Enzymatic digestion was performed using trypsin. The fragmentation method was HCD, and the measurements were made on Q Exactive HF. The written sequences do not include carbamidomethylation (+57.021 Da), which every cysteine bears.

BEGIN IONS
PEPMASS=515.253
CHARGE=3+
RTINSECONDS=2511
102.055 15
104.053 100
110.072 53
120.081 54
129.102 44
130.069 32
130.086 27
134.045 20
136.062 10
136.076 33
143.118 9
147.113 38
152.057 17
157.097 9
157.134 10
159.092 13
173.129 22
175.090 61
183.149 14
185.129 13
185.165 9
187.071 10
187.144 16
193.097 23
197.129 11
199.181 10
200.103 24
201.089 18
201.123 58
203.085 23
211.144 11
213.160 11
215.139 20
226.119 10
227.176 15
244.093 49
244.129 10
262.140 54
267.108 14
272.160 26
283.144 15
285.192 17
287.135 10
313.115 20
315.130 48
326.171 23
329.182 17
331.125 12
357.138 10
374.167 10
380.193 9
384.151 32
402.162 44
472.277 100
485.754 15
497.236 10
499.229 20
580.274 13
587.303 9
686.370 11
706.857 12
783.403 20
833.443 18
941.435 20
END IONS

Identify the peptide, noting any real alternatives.
MAEIEHFVDPLDK
Posterior probability: 0.99
Not ruled out: none close

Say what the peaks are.
- 104.05: Imm-M
- 472.28: y4
- 175.09: a2
- 120.08: Imm-F
- 262.14: y2
- 110.07: Imm-H
- 129.10: y1-H2O
- 147.11: y1
- 130.09: y1-NH3
- 326.17: int. DPL
- 203.09: b2
- 499.23: int. HFVD
- 833.44: y7
- 102.06: Imm-E
- 485.75: y8++
- 706.86: y12++
- 686.37: y6
- 244.13: y2-H2O
- 380.19: int. IEH
- 587.30: y5